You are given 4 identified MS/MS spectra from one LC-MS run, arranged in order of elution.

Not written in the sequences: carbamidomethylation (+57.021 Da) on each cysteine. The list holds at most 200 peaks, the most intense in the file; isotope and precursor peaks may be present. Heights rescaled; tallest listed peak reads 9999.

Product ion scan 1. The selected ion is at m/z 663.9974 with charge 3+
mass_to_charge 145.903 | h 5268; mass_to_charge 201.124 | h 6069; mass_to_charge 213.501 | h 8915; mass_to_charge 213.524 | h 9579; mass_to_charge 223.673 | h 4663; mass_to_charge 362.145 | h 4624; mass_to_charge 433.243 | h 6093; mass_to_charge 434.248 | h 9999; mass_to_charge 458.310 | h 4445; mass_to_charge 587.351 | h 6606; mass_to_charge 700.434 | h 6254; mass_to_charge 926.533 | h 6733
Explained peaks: 926.533 (y7), 587.351 (y4), 700.434 (y5), 201.124 (a2), 458.310 (y3)
Proposed sequence: LDADKYENDPELEK[+42.0106]IR, probability 90%
Mods: acetylation on K14 | Formula: C86H136N22O32 | Mass error: +0.6 ppm | Bond coverage: 4 of 15 | Observed mass: 1988.970 Da

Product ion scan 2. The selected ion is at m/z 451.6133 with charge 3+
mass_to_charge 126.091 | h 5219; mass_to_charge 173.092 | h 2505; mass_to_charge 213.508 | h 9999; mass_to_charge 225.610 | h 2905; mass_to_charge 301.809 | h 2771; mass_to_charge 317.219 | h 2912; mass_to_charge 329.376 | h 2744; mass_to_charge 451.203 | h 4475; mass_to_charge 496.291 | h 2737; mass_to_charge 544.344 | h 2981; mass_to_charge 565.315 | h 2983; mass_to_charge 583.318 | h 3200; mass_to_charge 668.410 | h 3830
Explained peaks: 126.091 (immonium K(ac)-NH3), 583.318 (b5), 565.315 (b5-H2O), 544.344 (y4), 317.219 (y2), 496.291 (b4)
Proposed sequence: REPLSLINLK[+42.0106]K, probability 85%
Mods: acetylation on K10 | Formula: C61H109N17O17 | Mass error: -0.5 ppm | Bond coverage: 4 of 10 | Observed mass: 1351.818 Da

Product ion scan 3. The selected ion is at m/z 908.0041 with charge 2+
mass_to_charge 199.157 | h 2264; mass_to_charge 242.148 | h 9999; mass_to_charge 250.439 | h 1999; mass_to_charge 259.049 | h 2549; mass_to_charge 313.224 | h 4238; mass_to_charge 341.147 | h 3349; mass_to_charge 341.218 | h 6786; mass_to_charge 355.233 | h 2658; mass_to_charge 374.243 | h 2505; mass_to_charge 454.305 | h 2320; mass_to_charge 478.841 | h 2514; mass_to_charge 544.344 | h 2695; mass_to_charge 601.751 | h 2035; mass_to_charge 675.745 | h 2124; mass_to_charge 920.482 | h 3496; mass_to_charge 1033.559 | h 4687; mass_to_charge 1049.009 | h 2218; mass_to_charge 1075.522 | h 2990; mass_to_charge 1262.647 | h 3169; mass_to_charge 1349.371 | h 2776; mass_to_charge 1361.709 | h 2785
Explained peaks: 242.148 (b3), 341.218 (b4), 1033.559 (y10), 313.224 (a4), 920.482 (y9), 1262.647 (y12), 1361.709 (y13), 544.344 (y5), 374.243 (y4), 454.305 (b5)
Proposed sequence: GALVIVNDLGGDFK[+42.0106]GIGK, probability 90%
Mods: acetylation on K14 | Formula: C82H135N21O25 | Mass error: -0.1 ppm | Bond coverage: 8 of 17 | Observed mass: 1813.994 Da

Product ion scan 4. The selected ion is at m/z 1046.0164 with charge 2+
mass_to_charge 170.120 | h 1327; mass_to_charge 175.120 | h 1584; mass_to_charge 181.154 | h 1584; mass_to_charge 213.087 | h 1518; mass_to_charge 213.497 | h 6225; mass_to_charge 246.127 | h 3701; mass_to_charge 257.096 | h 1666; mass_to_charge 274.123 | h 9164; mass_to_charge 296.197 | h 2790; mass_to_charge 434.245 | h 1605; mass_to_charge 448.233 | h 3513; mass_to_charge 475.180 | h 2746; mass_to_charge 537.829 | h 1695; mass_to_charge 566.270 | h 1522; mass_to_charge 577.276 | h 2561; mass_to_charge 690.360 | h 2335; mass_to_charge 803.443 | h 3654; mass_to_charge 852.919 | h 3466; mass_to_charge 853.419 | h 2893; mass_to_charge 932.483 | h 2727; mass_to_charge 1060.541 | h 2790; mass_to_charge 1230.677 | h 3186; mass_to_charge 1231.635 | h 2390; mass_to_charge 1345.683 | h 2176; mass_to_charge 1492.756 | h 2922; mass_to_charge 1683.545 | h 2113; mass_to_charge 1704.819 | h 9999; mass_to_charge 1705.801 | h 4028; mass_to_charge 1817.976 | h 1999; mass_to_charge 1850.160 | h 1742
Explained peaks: 1704.819 (y13), 274.123 (b2), 246.127 (a2), 803.443 (y6), 448.233 (y3), 852.919 (y13^2), 1492.756 (y11), 853.419 (y13^2 iso1), 1060.541 (y8), 475.180 (PDFD internal), 932.483 (y7), 577.276 (y4), 690.360 (y5), 1345.683 (y10), 175.120 (y1), 213.087 (PD internal)
Proposed sequence: LCLPDFDK[+42.0106]QELLECIR, probability 99%
Mods: acetylation on K8 | Formula: C91H147N23O29S2 | Mass error: +0.3 ppm | Bond coverage: 11 of 15 | Observed mass: 2090.018 Da

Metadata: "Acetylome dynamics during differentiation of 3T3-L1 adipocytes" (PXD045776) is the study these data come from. Material from Mus musculus was analysed. Sample conditions: strain: 3T3-L1; material: differentiating adipocyte cells; extract: acetyl-lysine peptide immunoaffinity enrichment. Enzymatic digestion was performed using trypsin. Instrument for these spectra: Q Exactive HF.